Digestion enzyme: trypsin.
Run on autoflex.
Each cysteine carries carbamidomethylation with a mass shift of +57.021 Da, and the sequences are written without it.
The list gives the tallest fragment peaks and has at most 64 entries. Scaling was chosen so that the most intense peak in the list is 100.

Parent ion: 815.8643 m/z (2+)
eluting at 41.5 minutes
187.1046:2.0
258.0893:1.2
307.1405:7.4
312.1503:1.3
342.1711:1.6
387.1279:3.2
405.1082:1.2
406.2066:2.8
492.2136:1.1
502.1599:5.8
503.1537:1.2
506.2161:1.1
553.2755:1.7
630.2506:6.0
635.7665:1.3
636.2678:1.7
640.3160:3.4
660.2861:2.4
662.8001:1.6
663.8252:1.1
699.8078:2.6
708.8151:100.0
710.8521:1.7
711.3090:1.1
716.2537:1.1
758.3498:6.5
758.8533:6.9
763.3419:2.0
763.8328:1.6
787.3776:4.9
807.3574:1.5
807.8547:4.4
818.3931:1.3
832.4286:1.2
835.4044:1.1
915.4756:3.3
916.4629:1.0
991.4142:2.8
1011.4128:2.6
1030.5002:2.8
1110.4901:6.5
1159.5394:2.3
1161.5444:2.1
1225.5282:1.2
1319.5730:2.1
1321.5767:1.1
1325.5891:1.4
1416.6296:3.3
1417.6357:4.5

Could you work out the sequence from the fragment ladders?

In neutral form, the 2+ precursor at m/z 815.8643 has a mass of 1629.714 Da.

The y ions, taken from the C-terminus, build up from water plus a proton (19.018):
y2 307.1405: +288.1227 = maybe C(+57.02) + K; order not shown
y3 406.2066: +99.0661 = V
y4 553.2755: +147.0689 = F
y5 640.3160: +87.0405 = S
y6 787.3776: +147.0616 = F
y7 915.4756: +128.0980 = K
y8 1030.5002: +115.0246 = D
y9 1159.5394: +129.0392 = E
y10 1319.5730: +160.0336 = C(+57.02)
y11 1416.6296: +97.0566 = P
MH+ minus the last y ion: 214.09 = maybe D + V; order not shown

b series from the N-terminal end, starting value H+ (1.007):
b? 312.1503: +311.1430 = an unassigned stretch
b? 716.2537: +404.1034 = an unassigned stretch
b? 991.4142: +275.1605 = maybe F + K; order not shown
b? 1225.5282: +234.1140 = maybe A + Y, or F + S, or H + P; order not shown
Delta (MH+ - H2O - last b): 387.18 = an unassigned stretch

Result: {214.09}PCEDKFSFV{288.1227}, incomplete where a mass is shown.

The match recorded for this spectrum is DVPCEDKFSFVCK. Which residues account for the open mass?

- DV: calculated 214.095, observed 214.09
- C[+57.0215]K: calculated 288.126, observed 288.1227
The whole peptide comes to 1629.717 Da, against 1629.714 measured.

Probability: 99%
Assignments: 307.14 -> y2 | 406.21 -> y3 | 553.28 -> y4 | 640.32 -> y5 | 787.38 -> y6 | 915.48 -> y7 | 1030.50 -> y8 | 1159.54 -> y9 | 1319.57 -> y10 | 660.29 -> y10^2 | 1416.63 -> y11 | 708.82 -> y11^2 | 758.35 -> y12^2 | 312.15 -> b3 | 716.25 -> b6 | 991.41 -> b8 | 1225.53 -> b10 | 662.80 -> b11^2 | 699.81 -> y11-H2O^2 | 187.10 -> a2 | 807.36 -> prec-NH3^2 | 258.09 -> internal PC | 405.11 -> internal CED | 502.16 -> internal PCED | 630.25 -> internal PCEDK | 758.85 -> y12^2 iso1 | 1417.64 -> y11 iso1